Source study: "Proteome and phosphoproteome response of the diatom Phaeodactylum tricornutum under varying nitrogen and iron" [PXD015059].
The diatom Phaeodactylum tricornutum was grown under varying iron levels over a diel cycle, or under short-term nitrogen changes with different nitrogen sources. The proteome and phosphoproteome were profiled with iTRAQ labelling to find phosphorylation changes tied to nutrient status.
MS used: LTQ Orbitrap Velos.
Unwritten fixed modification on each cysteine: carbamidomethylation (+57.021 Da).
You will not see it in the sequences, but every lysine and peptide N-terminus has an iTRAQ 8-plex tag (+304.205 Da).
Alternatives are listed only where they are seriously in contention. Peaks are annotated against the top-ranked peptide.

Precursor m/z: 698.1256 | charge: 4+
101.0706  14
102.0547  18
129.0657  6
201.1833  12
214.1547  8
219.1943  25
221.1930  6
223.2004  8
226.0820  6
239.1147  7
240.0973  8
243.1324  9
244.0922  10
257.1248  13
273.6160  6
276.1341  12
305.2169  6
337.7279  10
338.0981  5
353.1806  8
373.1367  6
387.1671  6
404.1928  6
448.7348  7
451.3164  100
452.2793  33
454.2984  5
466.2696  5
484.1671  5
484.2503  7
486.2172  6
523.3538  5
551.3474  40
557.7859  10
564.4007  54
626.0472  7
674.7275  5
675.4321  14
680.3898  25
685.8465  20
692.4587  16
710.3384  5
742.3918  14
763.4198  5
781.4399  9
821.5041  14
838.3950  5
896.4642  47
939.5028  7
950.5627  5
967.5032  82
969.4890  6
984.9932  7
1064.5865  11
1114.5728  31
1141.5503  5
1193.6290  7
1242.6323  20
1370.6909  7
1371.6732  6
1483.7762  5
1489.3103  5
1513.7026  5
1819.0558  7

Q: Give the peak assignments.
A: y1 +K 451.3164; y2 +L 564.4007; y3 +Q 692.4587; y4 +E 821.5041; y6 +NE 1064.5865; y7 +E 1193.6290; b1 +F 452.2793; b2 +V 551.3474; b3 +E 680.3898; b4 +T 781.4399; b5 +D 896.4642; b6 +A 967.5032; b7 +F 1114.5728; b8 +Q 1242.6323; b9 +Q 1370.6909; b10 +L 1483.7762; y3-NH3 675.4321; b4-H2O 763.4198; a2 523.3538; a6 939.5028; internal EN-H2O 226.0820; internal LE 243.1324; internal EN 244.0922; internal QQ 257.1248; internal FQ 276.1341; internal ENE 373.1367; internal FQQ 404.1928; internal LENE 486.2172; immonium Q 101.0706; immonium E 102.0547; cleaved tag 305.2169; b9 iso1 1371.6732

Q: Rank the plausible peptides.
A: FVETDAFQQLLENEEQLK
Match probability: 0.99
Other candidates: none close

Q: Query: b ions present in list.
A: b1, b2, b3, b4, b5, b6, b7, b8, b9 and b10.

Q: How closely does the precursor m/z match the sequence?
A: The theoretical m/z is 698.1259, which gives an error of -0.4 ppm.

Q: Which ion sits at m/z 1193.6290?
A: Identity of m/z 1193.6290: y7 - the last 7 residues (ENEEQLK), charge 1+.